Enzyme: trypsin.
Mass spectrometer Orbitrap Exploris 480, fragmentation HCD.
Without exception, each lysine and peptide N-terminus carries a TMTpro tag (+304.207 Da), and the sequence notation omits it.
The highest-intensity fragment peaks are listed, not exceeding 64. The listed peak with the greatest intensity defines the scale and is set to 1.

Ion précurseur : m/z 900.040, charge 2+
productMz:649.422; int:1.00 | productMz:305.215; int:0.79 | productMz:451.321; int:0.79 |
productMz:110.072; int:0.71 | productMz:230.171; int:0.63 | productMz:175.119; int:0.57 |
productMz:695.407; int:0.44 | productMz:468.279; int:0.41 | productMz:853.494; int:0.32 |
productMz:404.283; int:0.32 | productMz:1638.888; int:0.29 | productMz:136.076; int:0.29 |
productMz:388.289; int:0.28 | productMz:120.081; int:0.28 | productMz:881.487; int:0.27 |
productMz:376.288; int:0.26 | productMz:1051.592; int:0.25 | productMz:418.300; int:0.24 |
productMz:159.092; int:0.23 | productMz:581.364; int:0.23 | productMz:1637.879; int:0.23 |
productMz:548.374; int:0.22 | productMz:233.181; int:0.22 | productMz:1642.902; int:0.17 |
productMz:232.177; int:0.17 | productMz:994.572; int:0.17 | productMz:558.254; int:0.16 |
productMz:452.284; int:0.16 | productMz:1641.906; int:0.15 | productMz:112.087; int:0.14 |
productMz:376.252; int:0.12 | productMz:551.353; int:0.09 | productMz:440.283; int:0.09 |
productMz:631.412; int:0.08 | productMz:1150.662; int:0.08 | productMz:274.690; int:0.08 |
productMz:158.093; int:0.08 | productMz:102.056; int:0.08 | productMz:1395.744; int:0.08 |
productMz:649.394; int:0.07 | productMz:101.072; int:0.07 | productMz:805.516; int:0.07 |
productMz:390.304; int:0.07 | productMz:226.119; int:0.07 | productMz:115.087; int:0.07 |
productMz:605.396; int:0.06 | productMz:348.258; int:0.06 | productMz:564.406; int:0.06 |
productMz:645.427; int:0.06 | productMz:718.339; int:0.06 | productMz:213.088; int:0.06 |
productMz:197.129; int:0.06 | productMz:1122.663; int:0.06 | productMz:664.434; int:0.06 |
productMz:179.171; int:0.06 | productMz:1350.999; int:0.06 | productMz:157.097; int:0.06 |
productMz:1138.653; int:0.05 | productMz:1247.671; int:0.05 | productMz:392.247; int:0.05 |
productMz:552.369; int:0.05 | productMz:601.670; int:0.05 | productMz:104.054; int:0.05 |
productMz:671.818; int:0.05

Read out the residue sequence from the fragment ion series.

For precursor m/z 900.040 and charge 2+: neutral mass 1798.065 Da.

Beginning at water plus a proton (19.018), read the y ions from the C-terminus:
y1 451.321: +432.303 = K(+304.21)
y2 552.369: +101.048 = T
y3 649.422: +97.053 = P
y ion 805.516: +156.094 = possibly R, or G + V (order not shown)
What is left from the last y ion to MH+: 993.56 = a stretch that the mass alone does not identify

We read the b series from the N-terminus, starting from a proton (1.007):
b1 468.279: +467.272 = Y with the terminal +304.21
b2 581.364: +113.085 = L/I
b3 695.407: +114.043 = N
b4 881.487: +186.080 = W
b5 994.572: +113.085 = L/I
b6 1051.592: +57.020 = G
b7 1150.662: +99.070 = V
MH+ minus water minus the last b ion: 630.40 = a stretch that the mass alone does not identify

Record: peptide YLNWIGVPTK, matched; mass 1798.064 Da, calculated. The ladders do not distinguish L from I.

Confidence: firm
Annotated peaks: imm. Y 136.08; imm. W 159.09; tag ion 305.22; a_1 440.28; y_1 451.32; b_1 468.28; y_2 552.37; b_2 581.36; y_3-18 631.41; y_3 649.42; b_3 695.41; y_5 805.52; a_4 853.49; b_4 881.49; b_5 994.57; b_6 1051.59; a_7 1122.66; b_7 1150.66